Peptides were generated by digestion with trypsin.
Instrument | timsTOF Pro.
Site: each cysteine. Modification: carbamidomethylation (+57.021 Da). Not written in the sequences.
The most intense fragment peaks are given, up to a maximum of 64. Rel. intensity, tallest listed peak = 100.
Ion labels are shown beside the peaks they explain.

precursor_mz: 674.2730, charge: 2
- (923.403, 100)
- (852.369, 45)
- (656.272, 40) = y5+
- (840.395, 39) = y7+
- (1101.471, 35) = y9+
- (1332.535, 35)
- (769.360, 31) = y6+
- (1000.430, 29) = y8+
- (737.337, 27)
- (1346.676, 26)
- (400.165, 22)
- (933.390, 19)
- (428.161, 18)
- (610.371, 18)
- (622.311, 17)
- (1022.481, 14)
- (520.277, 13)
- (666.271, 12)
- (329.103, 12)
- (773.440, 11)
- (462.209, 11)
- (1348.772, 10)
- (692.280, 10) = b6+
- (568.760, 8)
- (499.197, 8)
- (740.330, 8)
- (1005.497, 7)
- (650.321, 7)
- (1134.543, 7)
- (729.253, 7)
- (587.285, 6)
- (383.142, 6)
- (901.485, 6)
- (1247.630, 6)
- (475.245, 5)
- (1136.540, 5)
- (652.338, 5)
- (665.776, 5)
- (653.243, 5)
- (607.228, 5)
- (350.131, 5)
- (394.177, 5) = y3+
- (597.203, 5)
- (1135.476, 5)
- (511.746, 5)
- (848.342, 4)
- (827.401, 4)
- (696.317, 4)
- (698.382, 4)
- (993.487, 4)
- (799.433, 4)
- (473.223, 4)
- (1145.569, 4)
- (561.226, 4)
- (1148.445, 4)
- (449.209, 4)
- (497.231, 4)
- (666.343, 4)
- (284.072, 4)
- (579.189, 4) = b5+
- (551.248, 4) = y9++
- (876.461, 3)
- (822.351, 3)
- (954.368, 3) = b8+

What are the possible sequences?
DMTCAIFDSCK [confident, 99%]